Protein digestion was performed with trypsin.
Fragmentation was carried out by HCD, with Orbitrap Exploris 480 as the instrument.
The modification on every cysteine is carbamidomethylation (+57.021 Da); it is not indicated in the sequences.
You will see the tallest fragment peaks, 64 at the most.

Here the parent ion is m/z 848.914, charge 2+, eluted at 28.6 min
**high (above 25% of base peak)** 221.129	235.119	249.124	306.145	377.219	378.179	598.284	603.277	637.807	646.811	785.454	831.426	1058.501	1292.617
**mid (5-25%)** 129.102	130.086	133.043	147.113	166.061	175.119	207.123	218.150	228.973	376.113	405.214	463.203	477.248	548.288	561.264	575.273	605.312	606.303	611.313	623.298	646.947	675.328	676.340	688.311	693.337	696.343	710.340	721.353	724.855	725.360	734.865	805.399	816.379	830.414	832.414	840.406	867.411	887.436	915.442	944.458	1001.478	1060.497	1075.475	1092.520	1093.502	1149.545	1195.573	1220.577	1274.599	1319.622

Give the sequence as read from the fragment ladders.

The precursor appears at m/z 848.914 with charge 2+; its neutral mass is 1695.813 Da.

y series, read from the C-terminus, beginning at water plus a proton (19.018):
y1 147.113: +128.095 = K
y2 218.150: +71.037 = A
y3 378.179: +160.029 = C(+57.02)
y4 477.248: +99.069 = V
y5 548.288: +71.040 = A
y6 605.312: +57.024 = G
y7 676.340: +71.028 = A
y9 830.414: +154.074 = a gap that could be G + P
y10 887.436: +57.022 = G
y11 944.458: +57.022 = G
y12 1001.478: +57.020 = G
y13 1058.501: +57.023 = G
y14 1195.573: +137.072 = H
y15 1292.617: +97.044 = P
From the final y ion to the whole peptide (MH+): 404.20 = unidentified residues

b series, N-terminal end first, starting from the mass of a proton (1.007):
b2 249.124: +248.117 = a gap that could be F + T
b3 306.145: +57.021 = G
b4 405.214: +99.069 = V
b(n) 696.343: +291.129 = a gap that could be Q + Y
b(n) 867.411: +171.068 = a gap that could be G + N
b(n) 1092.520: +225.109 = a gap that could be P + Q
b(n) 1149.545: +57.025 = G
b(n) 1220.577: +71.032 = A

That gives [248.117 Da]GVPHGGGG[154.074 Da]AGAVCAK; these steps do not settle the rest.

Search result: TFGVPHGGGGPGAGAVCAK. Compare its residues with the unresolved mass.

TF weighs 248.116, for the gap of 248.117.
PG weighs 154.074, for the gap of 154.074.
Whole peptide: calculated 1695.815 Da, measured 1695.813.

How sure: 99%
Fragment matches: 646.811 (y15^2) | 306.145 (b3) | 1058.501 (y13) | 1292.617 (y15) | 235.119 (int(PH)) | 598.284 (y14^2) | 378.179 (y3) | 249.124 (b2) | 221.129 (a2) | 377.219 (a4) | 129.102 (y1-H2O) | 218.150 (y2) | 147.113 (y1) | 605.312 (y6) | 207.123 (int(PH-CO)) | 1195.573 (y14) | 1001.478 (y12) | 830.414 (y9) | 477.248 (y4) | 887.436 (y10) | 133.043 (immonium C(cam)) | 1220.577 (b15) | 130.086 (y1-NH3) | 696.343 (b7) | 944.458 (y11) | 575.273 (b14^2) | 463.203 (int(PHGGGG)) | 725.360 (y17^2+i) | 724.855 (y17^2) | 548.288 (y5) | 867.411 (b10) | 676.340 (y7) | 840.406 (precursor-NH3^2) | 1149.545 (b14) | 1092.520 (b13) | 405.214 (b4)